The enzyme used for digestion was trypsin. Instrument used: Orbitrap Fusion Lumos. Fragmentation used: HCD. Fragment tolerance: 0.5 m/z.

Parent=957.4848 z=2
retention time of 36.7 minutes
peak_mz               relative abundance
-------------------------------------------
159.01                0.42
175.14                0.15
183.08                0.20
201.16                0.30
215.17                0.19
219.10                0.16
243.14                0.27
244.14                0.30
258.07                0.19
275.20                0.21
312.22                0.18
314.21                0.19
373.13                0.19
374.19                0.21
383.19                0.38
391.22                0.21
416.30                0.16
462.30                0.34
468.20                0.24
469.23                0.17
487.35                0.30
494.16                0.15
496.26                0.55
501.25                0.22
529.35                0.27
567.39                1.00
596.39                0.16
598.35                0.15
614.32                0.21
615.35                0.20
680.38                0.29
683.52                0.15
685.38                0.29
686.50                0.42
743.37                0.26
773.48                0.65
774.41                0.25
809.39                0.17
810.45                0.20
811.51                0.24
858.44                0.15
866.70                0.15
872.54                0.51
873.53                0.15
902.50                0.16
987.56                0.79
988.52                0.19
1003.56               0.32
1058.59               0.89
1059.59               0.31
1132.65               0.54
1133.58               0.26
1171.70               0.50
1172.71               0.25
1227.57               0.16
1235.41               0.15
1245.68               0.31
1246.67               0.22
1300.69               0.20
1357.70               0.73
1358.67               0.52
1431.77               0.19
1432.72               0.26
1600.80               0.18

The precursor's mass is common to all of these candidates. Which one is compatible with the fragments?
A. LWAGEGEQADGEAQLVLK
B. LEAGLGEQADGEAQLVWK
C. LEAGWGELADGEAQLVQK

C; LEAGWGELADGEAQLVQK.

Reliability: 99%
Fragment matches:
159.01  Imm-W
215.17  a_2
243.14  b_2
275.20  y_2
314.21  b_3
374.19  y_3
487.35  y_4
529.35  a_5
596.39  b_6-H2O
598.35  y_5-NH3
614.32  b_6
686.50  y_6
743.37  b_7
872.54  y_8
873.53  y_8+i
987.56  y_9
988.52  y_9+i
1058.59  y_10
1059.59  y_10+i
1171.70  y_11
1172.71  y_11+i
1300.69  y_12
1357.70  y_13
1358.67  y_13+i
1600.80  y_15